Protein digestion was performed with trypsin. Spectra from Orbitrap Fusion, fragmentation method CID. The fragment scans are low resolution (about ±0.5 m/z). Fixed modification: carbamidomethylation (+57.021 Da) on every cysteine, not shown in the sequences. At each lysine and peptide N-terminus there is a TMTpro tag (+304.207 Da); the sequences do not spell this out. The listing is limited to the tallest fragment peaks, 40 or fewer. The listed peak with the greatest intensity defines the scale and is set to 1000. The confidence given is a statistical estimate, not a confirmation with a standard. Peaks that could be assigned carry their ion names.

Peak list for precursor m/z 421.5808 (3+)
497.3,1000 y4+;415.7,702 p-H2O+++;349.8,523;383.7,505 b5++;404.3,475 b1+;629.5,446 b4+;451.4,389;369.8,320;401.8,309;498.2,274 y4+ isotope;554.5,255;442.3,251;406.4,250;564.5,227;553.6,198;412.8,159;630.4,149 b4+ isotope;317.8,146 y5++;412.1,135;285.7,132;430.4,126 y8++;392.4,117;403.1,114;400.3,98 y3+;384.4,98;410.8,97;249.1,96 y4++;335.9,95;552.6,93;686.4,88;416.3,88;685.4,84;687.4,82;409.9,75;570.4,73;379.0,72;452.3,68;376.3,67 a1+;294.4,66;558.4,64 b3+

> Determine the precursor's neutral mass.
Multiplying (m/z − 1.00728) by 3 gives a neutral mass of 1261.721 Da.

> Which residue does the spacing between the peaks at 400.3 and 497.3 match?
The distance between the peaks is 97.0, which fits the residue mass of proline (P), 97.1.

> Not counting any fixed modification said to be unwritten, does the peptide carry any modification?
No.

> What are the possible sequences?
- VPGAHPQPR (95%)